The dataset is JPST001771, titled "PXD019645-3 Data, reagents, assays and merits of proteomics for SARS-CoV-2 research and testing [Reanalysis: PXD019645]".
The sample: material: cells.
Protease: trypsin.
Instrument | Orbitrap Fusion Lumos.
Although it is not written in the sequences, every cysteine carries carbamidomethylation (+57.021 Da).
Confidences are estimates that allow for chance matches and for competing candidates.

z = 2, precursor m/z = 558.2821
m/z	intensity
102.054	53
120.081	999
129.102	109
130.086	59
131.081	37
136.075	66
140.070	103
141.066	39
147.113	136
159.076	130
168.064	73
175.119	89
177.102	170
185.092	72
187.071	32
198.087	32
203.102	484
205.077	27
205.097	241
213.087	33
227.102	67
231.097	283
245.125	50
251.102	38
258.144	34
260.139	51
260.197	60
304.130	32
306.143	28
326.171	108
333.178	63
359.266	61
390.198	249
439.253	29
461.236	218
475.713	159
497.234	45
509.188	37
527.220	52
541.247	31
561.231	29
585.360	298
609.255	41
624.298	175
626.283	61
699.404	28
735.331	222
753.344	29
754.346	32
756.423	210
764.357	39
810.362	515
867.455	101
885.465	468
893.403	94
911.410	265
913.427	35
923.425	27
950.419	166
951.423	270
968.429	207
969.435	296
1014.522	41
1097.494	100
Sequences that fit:
1. TEEGNPEVLK, 0.99
Chemical formula: C47H78N12O19
Precursor mass error: -0.9 ppm
Bond coverage: 7 of 9
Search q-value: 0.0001
Precursor neutral mass: 1114.550 Da
Stretches of unproven order: T1-E2, P6-E7
Matched peaks: {"102.054": "Imm-E", "129.102": "y1-H2O", "130.086": "y1-NH3", "147.113": "y1", "203.102": "a2", "213.087": "b2-H2O", "231.097": "b2", "260.197": "y2", "326.171": "internal PEV", "359.266": "y3", "439.253": "internal PEVL", "585.360": "y5", "699.404": "y6", "756.423": "y7", "867.455": "y8-H2O", "885.465": "y8"}